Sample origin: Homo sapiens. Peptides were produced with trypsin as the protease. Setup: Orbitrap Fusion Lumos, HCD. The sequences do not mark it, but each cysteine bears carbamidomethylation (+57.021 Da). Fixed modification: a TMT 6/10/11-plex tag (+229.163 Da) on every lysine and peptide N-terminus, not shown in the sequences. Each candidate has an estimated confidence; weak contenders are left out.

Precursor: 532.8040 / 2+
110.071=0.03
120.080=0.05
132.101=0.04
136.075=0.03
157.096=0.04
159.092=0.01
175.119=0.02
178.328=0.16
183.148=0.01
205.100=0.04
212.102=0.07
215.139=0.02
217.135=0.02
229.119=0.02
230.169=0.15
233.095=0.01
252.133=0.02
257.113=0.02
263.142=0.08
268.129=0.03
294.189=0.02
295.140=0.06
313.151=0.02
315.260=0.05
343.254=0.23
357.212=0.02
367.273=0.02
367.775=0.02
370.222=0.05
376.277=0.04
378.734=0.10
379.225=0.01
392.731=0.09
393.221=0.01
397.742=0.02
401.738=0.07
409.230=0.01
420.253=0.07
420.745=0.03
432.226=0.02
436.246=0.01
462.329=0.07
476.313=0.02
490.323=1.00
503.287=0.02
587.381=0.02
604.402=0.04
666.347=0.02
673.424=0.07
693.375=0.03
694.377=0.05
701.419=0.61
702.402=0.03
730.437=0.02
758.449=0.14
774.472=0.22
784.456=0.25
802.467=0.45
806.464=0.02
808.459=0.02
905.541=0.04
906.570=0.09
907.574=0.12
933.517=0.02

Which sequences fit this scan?
LFPNTML, 0.98

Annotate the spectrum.
490.323 b2, 701.419 b4, 802.467 b5, 784.456 b5-18, 343.254 b1, 774.472 a5, 230.169 whole tag, 263.142 y2, 673.424 a4, 212.102 internal-PN, 462.329 a2, 295.140 internal-PNT-18, 120.080 imm F, 315.260 a1, 132.101 y1, 205.100 internal-TM-28, 933.517 b6, 313.151 internal-PNT, 587.381 b3, 233.095 internal-TM